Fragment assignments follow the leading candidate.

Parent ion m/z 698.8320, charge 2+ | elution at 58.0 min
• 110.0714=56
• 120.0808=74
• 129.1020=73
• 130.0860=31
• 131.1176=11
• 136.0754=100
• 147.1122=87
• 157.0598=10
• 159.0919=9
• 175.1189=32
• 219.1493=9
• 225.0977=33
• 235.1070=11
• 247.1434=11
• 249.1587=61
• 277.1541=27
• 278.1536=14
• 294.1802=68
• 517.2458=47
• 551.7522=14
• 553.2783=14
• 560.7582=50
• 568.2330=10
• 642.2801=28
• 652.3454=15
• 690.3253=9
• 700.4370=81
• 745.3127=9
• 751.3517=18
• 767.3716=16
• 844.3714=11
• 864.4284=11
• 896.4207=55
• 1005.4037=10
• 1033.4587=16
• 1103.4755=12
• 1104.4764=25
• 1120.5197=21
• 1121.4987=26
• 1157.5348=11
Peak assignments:
147.11: y(1) +K
294.18: y(2) +F
553.28: y(4) +C[+57.0215]V
652.35: y(5) +V
767.37: y(6) +D
896.42: y(7) +E
1033.46: y(8) +H
517.25: y(8)(2+)
1120.52: y(9) +S
560.76: y(9)(2+)
642.28: y(10)(2+) +Y
277.15: b(2) +LY
745.31: b(6)
844.37: b(7) +V
1103.48: b(9) +C[+57.0215]V
129.10: y(1)-H2O
130.09: y(1)-NH3
551.75: y(9)-H2O(2+)
249.16: a(2)
690.33: precursor-NH3(2+)
219.15: int(VF-CO)
225.10: int(SH)
247.14: int(VF)
110.07: H immonium
120.08: F immonium
136.08: Y immonium
Top candidate: LYSHEDVC[+57.0215]VFK
How sure: near certain, 99%
Next best: n/a
Mods: carbamidomethylation on C8
Molecular formula: C63H93N15O19S
Monoisotopic mass: 1395.6493 Da
Intensity explained: 77%
Cleavages seen: 9 of 10
Protein's organism: Homo sapiens
Neutral mass: 1395.649 Da

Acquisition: Sample species: Homo sapiens. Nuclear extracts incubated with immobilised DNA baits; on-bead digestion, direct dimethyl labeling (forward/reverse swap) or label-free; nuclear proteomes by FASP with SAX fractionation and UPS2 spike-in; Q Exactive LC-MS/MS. Recorded for this sample: strain: K562; treatment: none (nuclear proteome); extract: nuclear extract, FASP digest; method: label-free, SAX fractionation; fraction: SAX pH 6. Fragmentation technique: HCD.